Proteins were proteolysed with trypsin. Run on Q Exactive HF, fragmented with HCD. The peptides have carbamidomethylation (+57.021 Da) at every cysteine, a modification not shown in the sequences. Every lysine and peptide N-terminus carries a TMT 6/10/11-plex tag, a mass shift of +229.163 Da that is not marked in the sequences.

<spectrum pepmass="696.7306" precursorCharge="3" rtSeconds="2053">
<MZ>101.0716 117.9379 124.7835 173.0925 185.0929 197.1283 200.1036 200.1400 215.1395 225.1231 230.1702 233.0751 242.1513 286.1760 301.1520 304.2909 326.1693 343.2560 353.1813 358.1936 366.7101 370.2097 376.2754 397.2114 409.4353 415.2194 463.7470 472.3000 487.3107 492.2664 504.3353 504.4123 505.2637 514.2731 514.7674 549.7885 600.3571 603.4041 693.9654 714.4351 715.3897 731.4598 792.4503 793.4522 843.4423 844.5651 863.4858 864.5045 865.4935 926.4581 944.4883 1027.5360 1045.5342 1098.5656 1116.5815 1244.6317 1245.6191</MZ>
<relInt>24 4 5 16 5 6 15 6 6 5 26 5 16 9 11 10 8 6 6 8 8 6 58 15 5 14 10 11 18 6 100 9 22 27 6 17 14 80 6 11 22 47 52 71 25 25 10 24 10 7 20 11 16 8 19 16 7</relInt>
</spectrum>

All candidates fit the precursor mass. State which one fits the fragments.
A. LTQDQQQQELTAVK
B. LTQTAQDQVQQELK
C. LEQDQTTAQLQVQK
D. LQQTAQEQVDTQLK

C = LEQDQTTAQLQVQK. Matched fragment ions of the b and y series: 2 for A, 2 for B, 13 for C and 2 for D.

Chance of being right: 0.99
Peaks accounted for: 101.0716 imm(Q); 173.0925 internal TA; 200.1036 internal AQ; 230.1702 whole tag; 242.1513 internal QL; 301.1520 internal TAQ; 343.2560 b1; 370.2097 internal QLQ; 376.2754 y1; 472.3000 b2; 487.3107 y2-NH3; 504.3353 y2; 600.3571 b3; 603.4041 y3; 714.4351 y4-NH3; 715.3897 b4; 731.4598 y4; 843.4423 b5; 944.4883 b6; 1027.5360 b7-H2O; 1045.5342 b7; 1098.5656 b8-H2O; 1116.5815 b8; 1244.6317 b9